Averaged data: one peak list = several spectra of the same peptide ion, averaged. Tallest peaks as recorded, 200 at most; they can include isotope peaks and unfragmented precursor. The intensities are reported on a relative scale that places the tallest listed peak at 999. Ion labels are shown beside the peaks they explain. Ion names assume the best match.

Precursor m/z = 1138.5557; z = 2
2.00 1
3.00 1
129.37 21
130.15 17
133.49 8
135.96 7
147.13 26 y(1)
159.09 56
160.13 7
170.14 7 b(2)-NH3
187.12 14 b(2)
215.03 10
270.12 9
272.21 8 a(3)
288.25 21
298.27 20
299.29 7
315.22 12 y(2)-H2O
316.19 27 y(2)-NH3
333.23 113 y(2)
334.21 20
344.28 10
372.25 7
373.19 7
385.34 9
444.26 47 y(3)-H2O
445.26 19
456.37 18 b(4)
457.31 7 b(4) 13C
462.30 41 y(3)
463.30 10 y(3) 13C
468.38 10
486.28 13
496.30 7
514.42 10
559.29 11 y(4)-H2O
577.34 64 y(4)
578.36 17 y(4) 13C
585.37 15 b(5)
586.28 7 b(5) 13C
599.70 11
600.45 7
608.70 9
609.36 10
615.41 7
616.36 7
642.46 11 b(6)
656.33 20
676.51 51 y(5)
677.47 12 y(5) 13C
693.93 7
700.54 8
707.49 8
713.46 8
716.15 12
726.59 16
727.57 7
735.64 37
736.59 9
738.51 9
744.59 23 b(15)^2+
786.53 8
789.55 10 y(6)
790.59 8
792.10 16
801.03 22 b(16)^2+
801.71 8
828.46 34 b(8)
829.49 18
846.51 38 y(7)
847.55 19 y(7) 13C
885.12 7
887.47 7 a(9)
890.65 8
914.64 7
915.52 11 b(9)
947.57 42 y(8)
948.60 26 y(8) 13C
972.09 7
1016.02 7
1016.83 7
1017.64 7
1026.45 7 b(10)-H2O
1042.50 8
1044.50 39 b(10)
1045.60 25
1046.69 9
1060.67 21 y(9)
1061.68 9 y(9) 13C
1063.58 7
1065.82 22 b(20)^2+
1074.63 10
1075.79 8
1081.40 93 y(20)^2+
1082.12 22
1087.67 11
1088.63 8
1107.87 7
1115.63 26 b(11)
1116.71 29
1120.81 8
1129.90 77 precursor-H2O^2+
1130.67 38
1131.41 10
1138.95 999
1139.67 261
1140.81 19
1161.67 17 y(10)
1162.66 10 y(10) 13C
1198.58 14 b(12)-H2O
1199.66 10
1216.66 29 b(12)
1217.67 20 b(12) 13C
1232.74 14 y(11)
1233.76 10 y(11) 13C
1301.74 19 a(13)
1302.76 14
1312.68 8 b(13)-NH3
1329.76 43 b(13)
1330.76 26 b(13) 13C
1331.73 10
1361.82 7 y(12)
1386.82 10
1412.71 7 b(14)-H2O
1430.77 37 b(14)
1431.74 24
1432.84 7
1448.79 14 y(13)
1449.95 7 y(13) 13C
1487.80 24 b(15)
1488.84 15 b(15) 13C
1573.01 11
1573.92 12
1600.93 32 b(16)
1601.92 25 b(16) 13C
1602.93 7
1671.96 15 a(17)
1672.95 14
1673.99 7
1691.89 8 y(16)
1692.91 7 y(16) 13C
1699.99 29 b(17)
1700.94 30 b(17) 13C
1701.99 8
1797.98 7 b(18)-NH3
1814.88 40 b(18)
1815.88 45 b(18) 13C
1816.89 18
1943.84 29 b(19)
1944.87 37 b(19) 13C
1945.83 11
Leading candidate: DALREGGESEATLTGLVDEWK (0.99)
PTMs: none
Formula: C97H154N26O37
Explained intensity: 43%
Cleavages seen: 18 of 20
Order taken from the database: L3-R4, G7-E8

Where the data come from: The sample material stems from Zea mays. Note that fragmentation was by HCD. MS2 resolution: low (0.5 m/z tolerance).